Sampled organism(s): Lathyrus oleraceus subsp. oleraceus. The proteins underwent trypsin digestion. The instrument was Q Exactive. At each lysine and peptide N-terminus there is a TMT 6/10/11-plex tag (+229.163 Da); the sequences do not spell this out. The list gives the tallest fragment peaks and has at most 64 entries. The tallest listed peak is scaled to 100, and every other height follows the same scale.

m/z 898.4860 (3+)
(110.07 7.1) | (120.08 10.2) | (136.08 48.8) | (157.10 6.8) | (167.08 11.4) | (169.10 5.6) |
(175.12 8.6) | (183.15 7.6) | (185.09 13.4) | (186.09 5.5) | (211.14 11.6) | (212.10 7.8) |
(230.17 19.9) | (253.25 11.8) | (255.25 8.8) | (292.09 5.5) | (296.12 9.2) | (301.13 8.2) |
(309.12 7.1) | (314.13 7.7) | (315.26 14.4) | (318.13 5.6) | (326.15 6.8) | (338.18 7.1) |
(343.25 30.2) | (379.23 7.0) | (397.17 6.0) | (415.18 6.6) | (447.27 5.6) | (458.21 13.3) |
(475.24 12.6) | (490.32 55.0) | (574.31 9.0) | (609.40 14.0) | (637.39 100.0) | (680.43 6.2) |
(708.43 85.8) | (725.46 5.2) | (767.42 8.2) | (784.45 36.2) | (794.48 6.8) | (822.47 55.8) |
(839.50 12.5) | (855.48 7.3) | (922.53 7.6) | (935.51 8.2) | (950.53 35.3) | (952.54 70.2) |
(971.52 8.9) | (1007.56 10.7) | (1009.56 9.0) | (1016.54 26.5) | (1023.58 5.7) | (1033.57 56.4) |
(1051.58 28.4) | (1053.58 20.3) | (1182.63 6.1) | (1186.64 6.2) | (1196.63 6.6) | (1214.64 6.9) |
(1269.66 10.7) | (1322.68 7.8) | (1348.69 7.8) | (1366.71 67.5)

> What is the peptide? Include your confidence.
{"IFFANQTYLPSETPAPLVHYR": "very high, 99%"}

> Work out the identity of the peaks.
imm. H: 110.07
imm. F: 120.08
imm. Y: 136.08
int. PS-CO: 157.10
int. PS-H2O: 167.08
int. PA: 169.10
y1: 175.12
int. LP-CO: 183.15
int. PS: 185.09
int. AN: 186.09
int. LP: 211.14
tag ion: 230.17
int. PSE-H2O: 296.12
int. HY: 301.13
int. PSE: 314.13
a1: 315.26
int. SET: 318.13
y2: 338.18
b1: 343.25
int. PAPL: 379.23
int. PSET: 415.18
int. PLVH: 447.27
y3-NH3: 458.21
y3: 475.24
b2: 490.32
y4: 574.31
a3: 609.40
b3: 637.39
a4: 680.43
b4: 708.43
y6-NH3: 767.42
y6: 784.45
a5: 794.48
b5: 822.47
y7: 855.48
a6: 922.53
y8-NH3: 935.51
b6: 950.53
y8: 952.54
a7: 1023.58
b7-H2O: 1033.57
b7: 1051.58
y9: 1053.58
y10: 1182.63
a8: 1186.64
b8-H2O: 1196.63
b8: 1214.64
y11: 1269.66
y12-H2O: 1348.69
y12: 1366.71

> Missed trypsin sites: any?
Zero missed sites.

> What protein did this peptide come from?
Seed linoleate 9S-lipoxygenase-3 (LOX1.3, P09918, Pisum sativum), residues 163 to 183; number of other genes with the same peptide: 1.

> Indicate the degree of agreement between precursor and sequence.
The m/z should be 898.4811 in theory, so the error is +5.4 ppm.